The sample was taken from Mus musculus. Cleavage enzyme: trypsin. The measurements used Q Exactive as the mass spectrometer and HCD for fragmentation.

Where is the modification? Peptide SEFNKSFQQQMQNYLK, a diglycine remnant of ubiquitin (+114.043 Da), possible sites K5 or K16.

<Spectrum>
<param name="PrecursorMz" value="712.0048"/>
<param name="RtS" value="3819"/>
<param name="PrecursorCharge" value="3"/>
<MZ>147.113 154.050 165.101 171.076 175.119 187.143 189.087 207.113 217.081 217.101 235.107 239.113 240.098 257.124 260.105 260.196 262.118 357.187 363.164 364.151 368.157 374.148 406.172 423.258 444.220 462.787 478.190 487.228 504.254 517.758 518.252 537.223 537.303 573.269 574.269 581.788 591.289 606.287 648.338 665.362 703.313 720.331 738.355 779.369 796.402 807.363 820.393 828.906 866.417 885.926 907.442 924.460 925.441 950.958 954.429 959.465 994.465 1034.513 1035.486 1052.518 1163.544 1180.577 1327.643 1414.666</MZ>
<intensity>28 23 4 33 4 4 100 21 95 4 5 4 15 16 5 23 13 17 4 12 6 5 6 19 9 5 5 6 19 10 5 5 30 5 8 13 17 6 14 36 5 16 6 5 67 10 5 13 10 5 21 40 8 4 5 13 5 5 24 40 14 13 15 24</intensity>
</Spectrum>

The modification is assigned to K5: SEFNK[GG]SFQQQMQNYLK. The modification must be on K5, not on K16, to fit y6 at 796.402, y7 at 924.460 and y8 at 1052.518.

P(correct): 0.99
Fragment annotation:
  147.11 y1
  189.09 a2
  207.11 internal SF-CO
  217.08 b2
  235.11 internal SF
  257.12 internal QQ
  260.11 internal QM
  260.20 y2
  262.12 internal FN
  357.19 internal NK[GG]
  363.16 internal SFQ
  364.15 b3
  374.15 internal MQN
  406.17 internal QNY
  423.26 y3
  444.22 internal NK[GG]S
  478.19 b4
  504.25 internal FNK[GG]
  518.25 y8-NH3++
  537.30 y4
  591.29 internal FNK[GG]S
  648.34 y5-NH3
  665.36 y5
  720.33 b5
  779.37 y6-NH3
  796.40 y6
  807.36 b6
  820.39 y12-NH3++
  828.91 y12++
  885.93 y13++
  924.46 y7
  950.96 y14-NH3++
  954.43 b7
  959.47 y14++
  1035.49 y8-NH3
  1052.52 y8
  1163.54 y9-NH3
  1180.58 y9
  1327.64 y10
  1414.67 y11